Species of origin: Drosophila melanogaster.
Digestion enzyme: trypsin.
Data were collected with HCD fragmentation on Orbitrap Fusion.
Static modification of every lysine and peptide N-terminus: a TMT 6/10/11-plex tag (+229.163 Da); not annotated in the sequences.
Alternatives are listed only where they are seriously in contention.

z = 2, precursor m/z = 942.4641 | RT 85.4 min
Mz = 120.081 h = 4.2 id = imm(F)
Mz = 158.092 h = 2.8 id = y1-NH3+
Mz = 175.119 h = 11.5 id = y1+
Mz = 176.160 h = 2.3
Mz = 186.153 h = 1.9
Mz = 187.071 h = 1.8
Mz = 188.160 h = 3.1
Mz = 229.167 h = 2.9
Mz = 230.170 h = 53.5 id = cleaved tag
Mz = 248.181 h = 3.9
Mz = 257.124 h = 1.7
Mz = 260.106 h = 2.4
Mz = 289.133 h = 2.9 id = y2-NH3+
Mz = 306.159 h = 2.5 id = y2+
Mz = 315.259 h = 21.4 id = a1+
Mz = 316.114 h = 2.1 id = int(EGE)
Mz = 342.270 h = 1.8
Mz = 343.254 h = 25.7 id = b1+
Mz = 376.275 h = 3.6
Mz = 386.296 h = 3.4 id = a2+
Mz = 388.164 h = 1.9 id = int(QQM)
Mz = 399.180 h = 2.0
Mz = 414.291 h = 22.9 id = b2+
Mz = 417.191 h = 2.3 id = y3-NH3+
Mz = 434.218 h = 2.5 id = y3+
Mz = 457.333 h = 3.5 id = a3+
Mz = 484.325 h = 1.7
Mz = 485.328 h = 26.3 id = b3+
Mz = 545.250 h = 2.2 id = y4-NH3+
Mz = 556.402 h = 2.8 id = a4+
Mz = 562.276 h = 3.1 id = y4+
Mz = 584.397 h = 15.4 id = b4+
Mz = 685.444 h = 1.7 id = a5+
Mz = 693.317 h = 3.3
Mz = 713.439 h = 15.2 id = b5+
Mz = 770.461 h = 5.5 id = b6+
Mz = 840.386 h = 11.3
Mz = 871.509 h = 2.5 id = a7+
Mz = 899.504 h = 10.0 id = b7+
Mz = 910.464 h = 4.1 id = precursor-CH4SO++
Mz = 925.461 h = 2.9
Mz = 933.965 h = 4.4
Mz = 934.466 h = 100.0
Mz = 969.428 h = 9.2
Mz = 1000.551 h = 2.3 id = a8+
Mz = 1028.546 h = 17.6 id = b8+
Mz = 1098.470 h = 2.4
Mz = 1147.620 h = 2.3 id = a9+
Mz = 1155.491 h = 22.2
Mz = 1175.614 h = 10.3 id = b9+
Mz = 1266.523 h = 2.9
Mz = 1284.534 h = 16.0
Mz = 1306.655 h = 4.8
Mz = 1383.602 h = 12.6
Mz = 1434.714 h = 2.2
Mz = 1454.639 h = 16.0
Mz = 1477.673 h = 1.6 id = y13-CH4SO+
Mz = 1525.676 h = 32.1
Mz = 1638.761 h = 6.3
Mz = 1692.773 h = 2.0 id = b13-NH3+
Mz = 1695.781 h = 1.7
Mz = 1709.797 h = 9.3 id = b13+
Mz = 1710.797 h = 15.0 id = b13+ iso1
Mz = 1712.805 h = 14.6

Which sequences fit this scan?
IAAVEGEEFM[Oxidation]QQMR (prob. 0.99)

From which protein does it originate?
Stretchin-Mlck, isoform R (Strn-Mlck, A1ZA73), residues 416 to 429.

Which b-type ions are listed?
b1, b2, b3, b4, b5, b6, b7, b8, b9 and b13.

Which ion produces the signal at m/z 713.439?
m/z 713.439 is b5+: the first 5 residues (IAAVE), charge 1+.